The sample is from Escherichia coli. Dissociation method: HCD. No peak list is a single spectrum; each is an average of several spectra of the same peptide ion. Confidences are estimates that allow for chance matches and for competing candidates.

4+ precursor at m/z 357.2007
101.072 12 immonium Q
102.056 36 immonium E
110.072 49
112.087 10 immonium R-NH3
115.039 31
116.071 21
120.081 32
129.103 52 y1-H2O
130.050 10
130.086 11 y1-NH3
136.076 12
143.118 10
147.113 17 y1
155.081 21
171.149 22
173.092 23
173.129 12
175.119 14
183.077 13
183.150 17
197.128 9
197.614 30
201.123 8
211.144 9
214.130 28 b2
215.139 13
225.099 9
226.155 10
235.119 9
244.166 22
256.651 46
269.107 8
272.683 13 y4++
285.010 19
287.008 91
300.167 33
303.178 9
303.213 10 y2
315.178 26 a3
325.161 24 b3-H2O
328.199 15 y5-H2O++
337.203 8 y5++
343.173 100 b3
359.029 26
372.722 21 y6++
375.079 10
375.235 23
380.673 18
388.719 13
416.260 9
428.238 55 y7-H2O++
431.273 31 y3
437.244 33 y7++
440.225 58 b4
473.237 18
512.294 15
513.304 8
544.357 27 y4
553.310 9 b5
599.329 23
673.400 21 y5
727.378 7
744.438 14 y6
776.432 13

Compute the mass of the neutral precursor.
Applying (m/z − 1.00728) × 4 yields 1424.774 Da.

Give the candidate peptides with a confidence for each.
RGEPLEAEIQRK, 99%

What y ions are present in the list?
y1, y2, y3, y4, y5, y6 and y7.

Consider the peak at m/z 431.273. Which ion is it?
Assignment for m/z 431.273: y3, i.e. the last 3 residues (QRK), charge 1+.